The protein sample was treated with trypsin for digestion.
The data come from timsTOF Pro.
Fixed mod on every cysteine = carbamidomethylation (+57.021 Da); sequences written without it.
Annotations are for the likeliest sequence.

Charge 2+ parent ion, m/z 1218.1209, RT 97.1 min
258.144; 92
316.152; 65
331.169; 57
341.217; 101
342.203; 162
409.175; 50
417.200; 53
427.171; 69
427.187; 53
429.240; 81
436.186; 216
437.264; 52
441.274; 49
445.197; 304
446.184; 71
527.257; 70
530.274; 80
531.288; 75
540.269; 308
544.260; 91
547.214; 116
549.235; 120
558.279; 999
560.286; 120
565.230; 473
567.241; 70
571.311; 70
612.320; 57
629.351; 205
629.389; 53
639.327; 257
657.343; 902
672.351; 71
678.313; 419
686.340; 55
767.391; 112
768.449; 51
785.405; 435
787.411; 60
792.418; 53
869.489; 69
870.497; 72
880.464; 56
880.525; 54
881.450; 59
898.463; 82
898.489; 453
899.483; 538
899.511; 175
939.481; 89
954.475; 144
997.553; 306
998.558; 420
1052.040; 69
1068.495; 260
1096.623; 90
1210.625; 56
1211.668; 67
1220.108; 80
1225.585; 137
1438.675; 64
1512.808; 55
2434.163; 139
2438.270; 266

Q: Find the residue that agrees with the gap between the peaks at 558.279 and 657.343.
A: A residue mass of 99.068, that of valine (V), matches the observed gap of 99.064.

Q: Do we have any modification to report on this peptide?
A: No modifications to list.

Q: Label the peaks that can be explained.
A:
mz,ion
436.186,y3+
565.230,y4+
678.313,y5+
954.475,y7+
1068.495,y8+
1438.675,y12+
939.481,y16++
316.152,b3+
445.197,b4+
558.279,b5+
657.343,b6+
785.405,b7+
898.489,b8+
997.553,b9+
1096.623,b10+
1211.668,b11+
258.144,y2-H2O+
547.214,y4-H2O+
1052.040,y18-NH3++
427.187,b4-H2O+
540.269,b5-H2O+
639.327,b6-H2O+
767.391,b7-H2O+
880.464,b8-H2O+
881.450,b8-NH3+
417.200,a4+
629.351,a6+
870.497,a8+
341.217,internal LVQ
342.203,internal VEL
441.274,internal VELV

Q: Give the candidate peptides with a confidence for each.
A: SEVELVQLVVDGVNYLIECEK (almost certain)